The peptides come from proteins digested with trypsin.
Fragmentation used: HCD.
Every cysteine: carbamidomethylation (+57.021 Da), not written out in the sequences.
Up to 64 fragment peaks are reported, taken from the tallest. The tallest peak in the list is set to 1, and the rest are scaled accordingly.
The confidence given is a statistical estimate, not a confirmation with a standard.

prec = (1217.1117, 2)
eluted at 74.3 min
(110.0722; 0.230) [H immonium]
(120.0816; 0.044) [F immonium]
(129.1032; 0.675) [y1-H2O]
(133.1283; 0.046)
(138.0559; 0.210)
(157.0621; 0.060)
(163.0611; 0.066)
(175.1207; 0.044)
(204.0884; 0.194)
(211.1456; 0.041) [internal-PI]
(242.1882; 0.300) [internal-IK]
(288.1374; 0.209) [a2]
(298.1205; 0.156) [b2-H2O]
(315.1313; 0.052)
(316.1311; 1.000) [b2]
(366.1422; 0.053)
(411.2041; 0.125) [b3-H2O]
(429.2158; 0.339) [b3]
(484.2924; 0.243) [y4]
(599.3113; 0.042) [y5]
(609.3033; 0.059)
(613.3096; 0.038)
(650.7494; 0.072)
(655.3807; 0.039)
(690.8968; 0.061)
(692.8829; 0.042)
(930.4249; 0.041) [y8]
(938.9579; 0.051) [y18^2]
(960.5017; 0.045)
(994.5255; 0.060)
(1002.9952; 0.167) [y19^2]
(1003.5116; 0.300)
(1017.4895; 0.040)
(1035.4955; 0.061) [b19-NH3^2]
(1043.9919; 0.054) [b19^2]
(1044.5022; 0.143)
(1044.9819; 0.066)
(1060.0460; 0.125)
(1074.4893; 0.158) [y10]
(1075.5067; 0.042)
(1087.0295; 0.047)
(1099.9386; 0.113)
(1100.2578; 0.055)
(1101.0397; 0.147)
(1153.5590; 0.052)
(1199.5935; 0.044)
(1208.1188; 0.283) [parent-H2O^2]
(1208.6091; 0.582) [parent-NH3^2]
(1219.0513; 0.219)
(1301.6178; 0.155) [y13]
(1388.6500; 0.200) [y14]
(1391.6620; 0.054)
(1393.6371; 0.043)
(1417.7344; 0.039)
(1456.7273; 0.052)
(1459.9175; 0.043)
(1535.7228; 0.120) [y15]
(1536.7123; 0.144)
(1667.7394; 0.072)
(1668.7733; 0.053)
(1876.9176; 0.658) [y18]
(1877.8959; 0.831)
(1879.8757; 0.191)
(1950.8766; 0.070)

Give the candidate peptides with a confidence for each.
  EWIKPIMFSGGIGSMEADHISK (99%)

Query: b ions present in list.
b2, b3 and b19.